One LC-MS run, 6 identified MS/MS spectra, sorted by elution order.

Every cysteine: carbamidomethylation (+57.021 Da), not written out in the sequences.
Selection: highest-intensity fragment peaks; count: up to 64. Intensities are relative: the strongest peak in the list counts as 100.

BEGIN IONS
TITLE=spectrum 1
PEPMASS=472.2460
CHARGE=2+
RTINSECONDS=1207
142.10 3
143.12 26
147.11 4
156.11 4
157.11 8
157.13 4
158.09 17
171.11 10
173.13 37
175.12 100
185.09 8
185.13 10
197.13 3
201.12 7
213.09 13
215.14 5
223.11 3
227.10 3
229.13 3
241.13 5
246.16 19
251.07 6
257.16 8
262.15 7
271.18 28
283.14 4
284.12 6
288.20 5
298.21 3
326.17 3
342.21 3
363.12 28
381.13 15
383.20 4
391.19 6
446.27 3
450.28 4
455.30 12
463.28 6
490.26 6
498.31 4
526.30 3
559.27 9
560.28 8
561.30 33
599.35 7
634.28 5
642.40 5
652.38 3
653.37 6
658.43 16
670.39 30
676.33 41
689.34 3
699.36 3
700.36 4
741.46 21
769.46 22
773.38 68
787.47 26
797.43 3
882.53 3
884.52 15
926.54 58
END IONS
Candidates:
- AVPDAVESR (prob. 99%)
Intensity explained: 39%
Bonds covered: 7 of 8
Order not fixed by the main ion series: A1-V2
Peaks accounted for:
- a2, 143.12
- y1-H2O, 157.11
- y1-NH3, 158.09
- b2, 171.11
- y1, 175.12
- y2, 262.15
- internal PDA, 284.12
- y3, 391.19
- y4, 490.26
- y5, 561.30
- y6, 676.33
- y7, 773.38

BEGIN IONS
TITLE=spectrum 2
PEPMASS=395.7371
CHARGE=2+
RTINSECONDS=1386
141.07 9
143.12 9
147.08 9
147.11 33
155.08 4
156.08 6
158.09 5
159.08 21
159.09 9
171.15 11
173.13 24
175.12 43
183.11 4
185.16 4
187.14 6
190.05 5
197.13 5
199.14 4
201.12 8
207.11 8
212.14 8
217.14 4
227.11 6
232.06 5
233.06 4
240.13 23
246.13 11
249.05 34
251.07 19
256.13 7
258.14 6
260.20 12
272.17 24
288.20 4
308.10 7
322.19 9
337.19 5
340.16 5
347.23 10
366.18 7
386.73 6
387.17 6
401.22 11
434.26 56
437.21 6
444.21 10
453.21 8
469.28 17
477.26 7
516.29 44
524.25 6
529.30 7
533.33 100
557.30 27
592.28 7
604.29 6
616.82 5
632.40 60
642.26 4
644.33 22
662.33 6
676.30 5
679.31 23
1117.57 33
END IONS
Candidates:
- GTVVSSIK (prob. 99%)
Intensity explained: 36%
Bonds covered: 6 of 7
Order not fixed by the main ion series: G1-T2
Peaks accounted for:
- b2-H2O, 141.07
- y1, 147.11
- b2, 159.08
- b3-H2O, 240.13
- b3, 258.14
- y2, 260.20
- y3, 347.23
- prec-H2O 2+, 386.73
- y4, 434.26
- y5, 533.33
- y6, 632.40

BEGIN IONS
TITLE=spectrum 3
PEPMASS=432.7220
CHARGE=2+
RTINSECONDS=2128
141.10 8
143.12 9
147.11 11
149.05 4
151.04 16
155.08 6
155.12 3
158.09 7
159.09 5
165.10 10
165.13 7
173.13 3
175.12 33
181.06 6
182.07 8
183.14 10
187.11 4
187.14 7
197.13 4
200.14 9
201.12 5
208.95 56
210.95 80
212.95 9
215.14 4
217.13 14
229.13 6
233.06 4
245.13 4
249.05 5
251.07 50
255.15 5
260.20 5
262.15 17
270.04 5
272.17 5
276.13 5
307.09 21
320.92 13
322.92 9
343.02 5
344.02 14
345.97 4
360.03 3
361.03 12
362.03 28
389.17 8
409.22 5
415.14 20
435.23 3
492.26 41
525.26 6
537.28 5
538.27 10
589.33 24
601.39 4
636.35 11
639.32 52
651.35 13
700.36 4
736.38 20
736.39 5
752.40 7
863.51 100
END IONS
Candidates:
- AGPFGYPR (prob. 99%)
Intensity explained: 18%
Bonds covered: 6 of 7
Order not fixed by the main ion series: A1-G2
Peaks accounted for:
- y1-NH3, 158.09
- y1, 175.12
- y2-NH3, 255.15
- y2, 272.17
- y3, 435.23
- y4, 492.26
- y5, 639.32
- y6, 736.38

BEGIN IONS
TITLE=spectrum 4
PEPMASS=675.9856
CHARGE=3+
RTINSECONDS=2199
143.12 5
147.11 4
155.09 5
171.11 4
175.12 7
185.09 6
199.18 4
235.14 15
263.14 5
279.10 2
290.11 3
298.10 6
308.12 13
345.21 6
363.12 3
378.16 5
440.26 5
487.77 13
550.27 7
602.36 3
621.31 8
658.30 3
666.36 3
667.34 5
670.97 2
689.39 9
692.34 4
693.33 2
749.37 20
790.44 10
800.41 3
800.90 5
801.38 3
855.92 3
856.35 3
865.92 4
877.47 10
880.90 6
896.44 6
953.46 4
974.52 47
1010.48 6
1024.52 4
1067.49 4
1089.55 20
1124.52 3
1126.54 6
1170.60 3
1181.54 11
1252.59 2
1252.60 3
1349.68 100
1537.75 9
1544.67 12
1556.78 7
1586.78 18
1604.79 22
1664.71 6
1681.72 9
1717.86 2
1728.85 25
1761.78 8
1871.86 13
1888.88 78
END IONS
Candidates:
- HCELCRPFFYRDPTK (prob. 90%)
Intensity explained: 25%
Bonds covered: 6 of 14
Order not fixed by the main ion series: L4-R6, P7-D12, P13-T14
Peaks accounted for:
- y1, 147.11
- b2, 298.10
- y3, 345.21
- y12 2+, 800.41
- y13-H2O 2+, 855.92
- b6, 856.35
- b13-H2O 2+, 880.90
- y9, 1170.60
- b12-NH3, 1664.71
- b12, 1681.72
- y13, 1728.85
- y14-NH3, 1871.86
- y14, 1888.88
Another precursor seems to contribute: VYDPSTSTLNVR [z=2] - y1 175.12, b2 263.14, b3 378.16, y5 602.36, y6 689.39, y7 790.44, y8 877.47, y9 974.52, y10 1089.55

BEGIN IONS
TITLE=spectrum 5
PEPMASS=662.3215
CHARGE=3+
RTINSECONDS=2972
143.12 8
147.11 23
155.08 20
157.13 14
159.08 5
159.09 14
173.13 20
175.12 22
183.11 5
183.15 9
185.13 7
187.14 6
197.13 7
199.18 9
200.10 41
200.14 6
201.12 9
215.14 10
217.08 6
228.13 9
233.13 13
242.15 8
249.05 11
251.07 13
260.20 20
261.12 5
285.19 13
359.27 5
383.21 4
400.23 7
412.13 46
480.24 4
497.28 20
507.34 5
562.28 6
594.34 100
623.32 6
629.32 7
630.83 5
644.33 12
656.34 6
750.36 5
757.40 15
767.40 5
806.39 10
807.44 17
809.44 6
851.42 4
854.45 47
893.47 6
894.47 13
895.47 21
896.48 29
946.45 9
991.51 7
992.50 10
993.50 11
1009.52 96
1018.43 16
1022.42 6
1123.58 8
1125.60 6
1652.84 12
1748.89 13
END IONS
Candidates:
- ILDESEDTDLPYPPPQR (prob. 90%)
Intensity explained: 26%
Bonds covered: 7 of 16
Order not fixed by the main ion series: I1-D9, P15-Q16
Peaks accounted for:
- y1, 175.12
- a2, 199.18
- y3-NH3, 383.21
- y3, 400.23
- y4, 497.28
- y5, 594.34
- y6, 757.40
- y7, 854.45
- b9, 1018.43

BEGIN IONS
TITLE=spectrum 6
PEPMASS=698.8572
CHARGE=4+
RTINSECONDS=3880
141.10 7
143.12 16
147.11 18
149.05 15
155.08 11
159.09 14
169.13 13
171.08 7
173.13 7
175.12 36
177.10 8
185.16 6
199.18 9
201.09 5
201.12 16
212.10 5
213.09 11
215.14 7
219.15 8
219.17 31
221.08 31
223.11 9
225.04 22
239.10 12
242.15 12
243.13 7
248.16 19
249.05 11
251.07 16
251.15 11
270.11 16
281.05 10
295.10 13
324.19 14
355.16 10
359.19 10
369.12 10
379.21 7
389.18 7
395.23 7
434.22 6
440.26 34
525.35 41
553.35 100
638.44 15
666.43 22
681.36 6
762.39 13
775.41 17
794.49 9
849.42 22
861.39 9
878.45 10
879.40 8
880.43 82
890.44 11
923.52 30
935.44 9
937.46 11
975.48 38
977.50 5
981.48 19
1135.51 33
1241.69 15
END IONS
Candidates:
- SRPVIIQELENQHLCPEQMLETK (prob. 90%)
Intensity explained: 38%
Bonds covered: 9 of 22
Order not fixed by the main ion series: S1-V4, L9-L14, P16-E21
Peaks accounted for:
- y1, 147.11
- y2, 248.16
- internal PEQ, 355.16
- y3-H2O, 359.19
- internal QHL, 379.21
- b4, 440.26
- a5, 525.35
- b5, 553.35
- a6, 638.44
- b6, 666.43
- b7, 794.49
- y7-NH3, 861.39
- b8, 923.52
- y15 2+, 935.44
- y8, 975.48
- y9, 1135.51

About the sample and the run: The sample material stems from Homo sapiens. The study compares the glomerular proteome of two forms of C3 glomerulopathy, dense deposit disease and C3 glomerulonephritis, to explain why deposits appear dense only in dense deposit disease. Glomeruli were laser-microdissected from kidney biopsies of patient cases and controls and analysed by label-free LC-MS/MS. Conditions of this sample: material: laser-microdissected glomeruli (FFPE kidney biopsy); clinical group: C3 glomerulonephritis. Protease: trypsin.